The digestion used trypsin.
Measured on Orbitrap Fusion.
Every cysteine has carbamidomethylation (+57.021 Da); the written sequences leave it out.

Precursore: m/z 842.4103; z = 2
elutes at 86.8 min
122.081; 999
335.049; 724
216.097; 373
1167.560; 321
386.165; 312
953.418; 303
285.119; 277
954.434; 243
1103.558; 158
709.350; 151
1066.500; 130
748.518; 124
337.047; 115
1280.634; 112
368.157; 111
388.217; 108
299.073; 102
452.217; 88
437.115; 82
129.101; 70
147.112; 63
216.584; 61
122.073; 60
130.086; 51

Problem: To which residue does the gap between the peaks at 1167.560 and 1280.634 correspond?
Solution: Here the gap is 113.074, a match for leucine or isoleucine (L/I) with its residue mass of 113.084.

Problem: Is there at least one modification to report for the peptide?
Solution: Yes, oxidation on M14.

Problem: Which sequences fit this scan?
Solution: TNSTLTIEDSGIGM(ox)TK [0.99]

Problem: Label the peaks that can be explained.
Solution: y1-H2O at 129.101, y1-NH3 at 130.086, y1 at 147.112, b2 at 216.097, b3-H2O at 285.119, b4-H2O at 386.165, y4-CH4SO at 388.217, y4 at 452.217, y7 at 709.350, y9 at 953.418, y10 at 1066.500, y11-CH4SO at 1103.558, y11 at 1167.560, y12 at 1280.634